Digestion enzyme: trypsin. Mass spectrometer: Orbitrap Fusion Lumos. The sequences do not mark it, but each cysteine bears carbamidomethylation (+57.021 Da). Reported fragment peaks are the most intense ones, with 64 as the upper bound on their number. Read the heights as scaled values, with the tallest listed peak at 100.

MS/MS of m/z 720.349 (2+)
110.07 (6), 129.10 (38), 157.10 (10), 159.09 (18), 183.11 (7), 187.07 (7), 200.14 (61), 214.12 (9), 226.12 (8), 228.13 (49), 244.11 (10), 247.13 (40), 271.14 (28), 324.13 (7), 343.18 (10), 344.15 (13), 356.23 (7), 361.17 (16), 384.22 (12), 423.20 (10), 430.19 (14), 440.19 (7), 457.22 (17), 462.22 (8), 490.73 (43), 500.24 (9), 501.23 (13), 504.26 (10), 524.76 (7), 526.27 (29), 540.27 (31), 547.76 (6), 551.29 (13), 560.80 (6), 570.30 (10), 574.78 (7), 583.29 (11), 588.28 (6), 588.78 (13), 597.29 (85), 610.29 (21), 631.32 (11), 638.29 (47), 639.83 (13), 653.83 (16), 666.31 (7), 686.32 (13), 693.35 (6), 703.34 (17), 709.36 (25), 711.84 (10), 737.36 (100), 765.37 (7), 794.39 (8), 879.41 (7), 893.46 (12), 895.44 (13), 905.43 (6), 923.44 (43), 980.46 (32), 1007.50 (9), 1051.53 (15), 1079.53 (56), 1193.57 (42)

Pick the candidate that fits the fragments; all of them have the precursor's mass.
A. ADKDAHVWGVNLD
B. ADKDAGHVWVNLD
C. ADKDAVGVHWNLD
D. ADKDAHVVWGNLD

A: ADKDAHVWGVNLD.

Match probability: 99%
Peak labels: 247.13 y2, 361.17 y3, 703.34 y6, 187.07 b2, 430.19 b4, 501.23 b5, 638.29 b6, 737.36 b7, 923.44 b8, 462.22 b8++, 980.46 b9, 490.73 b9++, 1079.53 b10, 540.27 b10++, 1193.57 b11, 597.29 b11++, 653.83 b12++, 344.15 y3-NH3, 500.24 y5-NH3, 686.32 y6-NH3, 905.43 b8-H2O, 588.28 b11-H2O++, 588.78 b11-NH3++, 610.29 a6, 709.36 a7, 895.44 a8, 1051.53 a10, 711.84 prec-NH3++, 129.10 internal-GV-CO, 157.10 internal-GV, 200.14 internal-NL-CO, 214.12 internal-VN, 228.13 internal-NL, 244.11 internal-WG, 271.14 internal-GVN, 324.13 internal-DAH, 343.18 internal-VWG, 384.22 internal-GVNL, 423.20 internal-DAHV, 457.22 internal-WGVN, 110.07 imm. H, 159.09 imm. W